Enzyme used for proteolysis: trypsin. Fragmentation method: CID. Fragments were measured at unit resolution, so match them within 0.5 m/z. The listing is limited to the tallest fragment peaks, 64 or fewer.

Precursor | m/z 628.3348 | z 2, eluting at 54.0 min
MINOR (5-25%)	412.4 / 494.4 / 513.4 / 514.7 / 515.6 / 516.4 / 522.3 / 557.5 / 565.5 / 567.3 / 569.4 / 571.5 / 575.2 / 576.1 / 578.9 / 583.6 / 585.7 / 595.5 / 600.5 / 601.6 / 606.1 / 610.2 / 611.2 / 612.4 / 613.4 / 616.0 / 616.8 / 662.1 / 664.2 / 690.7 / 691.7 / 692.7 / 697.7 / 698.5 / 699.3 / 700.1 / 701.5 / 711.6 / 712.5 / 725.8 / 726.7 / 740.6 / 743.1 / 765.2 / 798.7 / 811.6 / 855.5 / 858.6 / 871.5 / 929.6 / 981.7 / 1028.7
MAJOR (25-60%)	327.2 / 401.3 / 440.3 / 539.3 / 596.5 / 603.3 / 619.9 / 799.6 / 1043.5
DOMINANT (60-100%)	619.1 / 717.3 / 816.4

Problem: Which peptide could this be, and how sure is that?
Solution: VLNIVNSDPER
Confidence: 99%
Alternatives: nothing close

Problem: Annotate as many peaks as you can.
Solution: y(7) = 816.4, y(6) = 717.3, precursor-H2O^2+ = 619.1, y(9) = 1043.5, y(5) = 603.3, b(3) = 327.2, b(5) = 539.3, y(3) = 401.3, b(4) = 440.3, b(8) = 855.5, y(8) = 929.6, y(4) = 516.4, a(4) = 412.4, y(10)^2+ = 578.9

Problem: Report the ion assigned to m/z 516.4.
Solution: The m/z 516.4 peak is y(4), meaning the last 4 residues (DPER), charge 1+.